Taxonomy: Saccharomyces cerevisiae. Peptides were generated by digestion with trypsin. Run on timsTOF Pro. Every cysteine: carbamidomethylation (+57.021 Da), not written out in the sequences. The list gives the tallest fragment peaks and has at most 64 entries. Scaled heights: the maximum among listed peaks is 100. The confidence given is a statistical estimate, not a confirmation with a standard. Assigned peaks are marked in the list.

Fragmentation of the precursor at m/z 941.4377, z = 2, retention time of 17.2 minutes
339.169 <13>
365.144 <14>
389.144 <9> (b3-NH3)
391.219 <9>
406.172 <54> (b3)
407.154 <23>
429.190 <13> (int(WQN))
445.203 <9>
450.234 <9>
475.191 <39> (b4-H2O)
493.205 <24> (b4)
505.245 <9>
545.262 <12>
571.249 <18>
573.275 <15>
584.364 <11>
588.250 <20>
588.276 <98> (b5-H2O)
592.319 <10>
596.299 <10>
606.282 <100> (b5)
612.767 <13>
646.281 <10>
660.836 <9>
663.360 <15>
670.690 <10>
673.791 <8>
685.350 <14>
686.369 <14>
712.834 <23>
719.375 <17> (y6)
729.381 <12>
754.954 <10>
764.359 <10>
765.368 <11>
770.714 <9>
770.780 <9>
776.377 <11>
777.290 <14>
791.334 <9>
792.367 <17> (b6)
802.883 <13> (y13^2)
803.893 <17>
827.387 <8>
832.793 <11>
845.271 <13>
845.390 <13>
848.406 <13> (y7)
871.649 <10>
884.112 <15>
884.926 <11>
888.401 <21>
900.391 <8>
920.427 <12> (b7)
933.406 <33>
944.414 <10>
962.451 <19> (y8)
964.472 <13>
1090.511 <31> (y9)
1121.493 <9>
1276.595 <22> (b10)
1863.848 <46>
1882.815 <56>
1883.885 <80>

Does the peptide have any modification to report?
No modification to report.

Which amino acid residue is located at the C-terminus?
Arginine (R).

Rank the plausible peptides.
NYQSIWQNEITDSQR
Assignment confidence: almost certain, 99%

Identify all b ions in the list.
b3, b4, b5, b6, b7 and b10.

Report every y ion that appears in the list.
y6, y7, y8, y9 and y13.

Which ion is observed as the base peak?
mz=606.282; ion=b5; description=the first 5 residues (NYQSI), charge 1+